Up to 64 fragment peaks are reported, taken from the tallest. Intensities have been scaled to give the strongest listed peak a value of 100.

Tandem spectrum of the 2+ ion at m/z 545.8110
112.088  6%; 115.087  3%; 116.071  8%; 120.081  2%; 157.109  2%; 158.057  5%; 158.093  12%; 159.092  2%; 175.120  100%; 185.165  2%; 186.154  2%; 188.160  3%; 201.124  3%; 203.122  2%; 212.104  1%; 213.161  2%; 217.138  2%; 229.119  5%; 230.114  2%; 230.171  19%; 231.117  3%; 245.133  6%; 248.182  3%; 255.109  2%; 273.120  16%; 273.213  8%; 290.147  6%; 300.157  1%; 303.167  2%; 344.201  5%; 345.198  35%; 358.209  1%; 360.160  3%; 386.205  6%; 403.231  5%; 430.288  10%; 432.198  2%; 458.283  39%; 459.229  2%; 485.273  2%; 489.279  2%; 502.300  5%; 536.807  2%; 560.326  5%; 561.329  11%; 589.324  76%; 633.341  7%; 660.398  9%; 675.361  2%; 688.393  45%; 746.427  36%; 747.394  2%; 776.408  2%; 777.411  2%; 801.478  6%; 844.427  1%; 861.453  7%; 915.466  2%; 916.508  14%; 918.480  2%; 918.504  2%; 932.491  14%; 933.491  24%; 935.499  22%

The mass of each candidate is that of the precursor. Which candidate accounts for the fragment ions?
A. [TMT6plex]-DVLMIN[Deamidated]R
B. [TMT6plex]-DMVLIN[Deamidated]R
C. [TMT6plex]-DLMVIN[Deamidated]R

[TMT6plex]-DLMVIN[Deamidated]R, choice C.

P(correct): 99%
Assignments:
112.088,immonium R-NH3
157.109,y1-H2O
158.093,y1-NH3
175.120,y1
185.165,internal VI-CO
201.124,internal IN[Deamidated]-CO
203.122,internal MV-CO
213.161,internal VI
217.138,internal LM-CO
229.119,internal IN[Deamidated]
230.171,whole tag
231.117,internal MV
245.133,internal LM
273.120,y2-NH3
290.147,y2
344.201,internal LMV
345.198,b1
386.205,y3-NH3
403.231,y3
430.288,a2
458.283,b2
459.229,internal MVIN[Deamidated]
485.273,y4-NH3
502.300,y4
536.807,parent-H2O 2+
561.329,a3
589.324,b3
633.341,y5
660.398,a4
688.393,b4
746.427,y6
801.478,b5
916.508,b6